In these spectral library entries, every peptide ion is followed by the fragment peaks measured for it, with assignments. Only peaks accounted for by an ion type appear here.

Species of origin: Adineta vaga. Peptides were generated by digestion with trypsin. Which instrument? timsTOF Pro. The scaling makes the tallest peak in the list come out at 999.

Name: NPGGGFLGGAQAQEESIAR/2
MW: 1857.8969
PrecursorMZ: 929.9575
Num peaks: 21
246.157 28 y2
383.172 29 b5
513.213 17 b6-NH3
530.239 52 b6
626.302 80 b7-NH3
643.323 63 b7
700.342 44 b8
704.357 37 y6
757.368 17 b9
758.374 21 y15-H2O 2+
810.375 32 b10-H2O
832.413 44 y7
872.932 112 y18 2+
903.454 59 y8
956.459 27 b11
1031.508 19 y9
1159.579 69 y11
1216.592 153 y12
1329.683 18 y13
1647.800 43 y17
1858.906 999 parent
Reliability: almost certain, 99%

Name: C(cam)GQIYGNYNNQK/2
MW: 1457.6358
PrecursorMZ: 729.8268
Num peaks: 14
346.118 676 b3
431.207 182 a4
459.203 355 b4
503.257 129 y4
622.267 96 b5
666.323 250 y5
720.822 117 parent-H2O 2+
780.365 199 y6
820.357 104 y7-NH3
837.387 916 y7
983.422 175 y8-NH3
1000.450 999 y8
1113.536 285 y9
1458.653 416 parent
Reliability: almost certain, 99%

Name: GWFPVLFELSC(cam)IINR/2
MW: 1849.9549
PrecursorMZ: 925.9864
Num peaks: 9
244.107 79 b2
488.230 74 b4
700.382 272 b6
762.393 203 y6
875.470 211 y7
1004.524 282 y8
1151.591 217 y9
1460.797 999 y12
1607.860 286 y13
Reliability: almost certain, 99%